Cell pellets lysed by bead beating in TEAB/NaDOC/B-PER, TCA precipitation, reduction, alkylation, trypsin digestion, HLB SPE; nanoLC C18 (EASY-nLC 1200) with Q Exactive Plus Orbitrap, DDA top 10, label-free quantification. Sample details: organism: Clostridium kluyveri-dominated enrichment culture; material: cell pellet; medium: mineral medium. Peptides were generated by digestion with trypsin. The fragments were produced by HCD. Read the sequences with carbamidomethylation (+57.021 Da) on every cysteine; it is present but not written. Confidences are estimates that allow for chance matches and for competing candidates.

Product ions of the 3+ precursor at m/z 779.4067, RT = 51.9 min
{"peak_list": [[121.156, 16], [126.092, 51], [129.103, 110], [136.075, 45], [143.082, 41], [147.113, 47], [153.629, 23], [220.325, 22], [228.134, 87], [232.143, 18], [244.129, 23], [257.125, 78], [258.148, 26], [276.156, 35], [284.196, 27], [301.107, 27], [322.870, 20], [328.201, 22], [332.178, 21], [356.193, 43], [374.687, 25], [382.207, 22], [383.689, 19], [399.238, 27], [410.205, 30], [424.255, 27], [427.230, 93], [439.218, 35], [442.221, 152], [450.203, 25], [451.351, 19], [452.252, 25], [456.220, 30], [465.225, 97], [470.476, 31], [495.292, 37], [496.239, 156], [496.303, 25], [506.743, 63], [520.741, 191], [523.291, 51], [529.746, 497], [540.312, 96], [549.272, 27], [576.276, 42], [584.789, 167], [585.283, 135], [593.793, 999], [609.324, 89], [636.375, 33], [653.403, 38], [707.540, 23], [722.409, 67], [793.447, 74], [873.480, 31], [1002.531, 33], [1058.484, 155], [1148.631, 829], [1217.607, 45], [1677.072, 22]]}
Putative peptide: VGAIEAADSM[Oxidation]VKAANVALIGYEK (prob. 0.90)
Molecular formula: C102H170N26O34S | Theoretical neutral mass: 2335.2093 Da | Explained intensity: 34% | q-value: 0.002 | Peptide ends: one end was not made by the enzyme | Order taken from the database: V1-A3, I4-K12, A13-V16
Matched peaks: [(147.113, "y1"), (276.156, "y2"), (439.218, "y3"), (496.239, "y4"), (609.324, "y5"), (722.409, "y6"), (793.447, "y7"), (1148.631, "y11"), (228.134, "b3"), (258.148, "y2-H2O"), (452.252, "b5-H2O"), (523.291, "b6-H2O"), (129.103, "a2"), (257.125, "int. AAN"), (284.196, "int. VAL"), (356.193, "int. AANV"), (136.075, "imm Y")]